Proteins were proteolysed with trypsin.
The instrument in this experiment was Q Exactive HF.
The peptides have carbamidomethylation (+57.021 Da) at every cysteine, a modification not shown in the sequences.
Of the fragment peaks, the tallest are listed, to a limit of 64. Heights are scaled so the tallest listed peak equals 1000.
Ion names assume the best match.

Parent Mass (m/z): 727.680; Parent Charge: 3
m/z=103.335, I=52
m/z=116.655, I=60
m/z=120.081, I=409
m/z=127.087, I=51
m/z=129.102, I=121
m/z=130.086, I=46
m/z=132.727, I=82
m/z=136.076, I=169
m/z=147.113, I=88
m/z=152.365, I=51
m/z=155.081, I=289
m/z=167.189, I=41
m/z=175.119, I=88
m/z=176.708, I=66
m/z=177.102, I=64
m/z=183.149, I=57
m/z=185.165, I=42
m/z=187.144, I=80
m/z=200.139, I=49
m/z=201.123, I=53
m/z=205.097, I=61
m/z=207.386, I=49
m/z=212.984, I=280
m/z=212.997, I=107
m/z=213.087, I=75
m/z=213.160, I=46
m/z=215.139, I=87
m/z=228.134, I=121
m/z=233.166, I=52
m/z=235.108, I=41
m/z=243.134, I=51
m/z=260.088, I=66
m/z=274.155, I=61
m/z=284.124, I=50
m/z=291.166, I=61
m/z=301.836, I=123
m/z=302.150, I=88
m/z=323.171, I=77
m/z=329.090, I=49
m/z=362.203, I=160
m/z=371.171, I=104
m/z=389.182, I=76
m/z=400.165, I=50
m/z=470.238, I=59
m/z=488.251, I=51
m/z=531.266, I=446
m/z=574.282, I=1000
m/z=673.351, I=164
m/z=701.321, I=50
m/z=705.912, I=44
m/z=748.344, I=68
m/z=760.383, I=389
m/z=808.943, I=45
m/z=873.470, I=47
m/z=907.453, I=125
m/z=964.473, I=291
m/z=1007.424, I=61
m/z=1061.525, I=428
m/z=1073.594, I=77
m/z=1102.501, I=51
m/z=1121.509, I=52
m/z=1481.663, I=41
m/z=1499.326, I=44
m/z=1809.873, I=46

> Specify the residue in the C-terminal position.
K = lysine.

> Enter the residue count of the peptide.
Residues: 22.

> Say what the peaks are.
147.113 = y1 | 291.166 = y3 | 362.203 = y4 | 574.282 = y6 | 673.351 = y7 | 760.383 = y8 | 907.453 = y9 | 964.473 = y10 | 1061.525 = y11 | 531.266 = y11^2 | 205.097 = b2 | 748.344 = b7 | 1007.424 = b10 | 129.102 = y1-18 | 130.086 = y1-17 | 1102.501 = b11-18 | 177.102 = a2 | 127.087 = internal PG-28 | 155.081 = internal PG | 200.139 = internal VQ-28 | 213.087 = internal PD | 228.134 = internal VQ | 235.108 = internal FS | 260.088 = internal SDG | 284.124 = internal PDA | 302.150 = internal PGF | 389.182 = internal PGFS | 488.251 = internal PGFSV | 120.081 = Imm-F

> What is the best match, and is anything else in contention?
GFVQCGVSDGLPGFSVPDASGK 0.99

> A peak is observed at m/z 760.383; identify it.
m/z 760.383 is identified as y8, representing the last 8 residues (SVPDASGK), charge 1+.

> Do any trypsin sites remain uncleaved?
Zero.

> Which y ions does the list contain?
y1, y3, y4, y6, y7, y8, y9, y10 and y11.

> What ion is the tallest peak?
m/z 574.282 is labelled y6, which refers to the last 6 residues (PDASGK), charge 1+.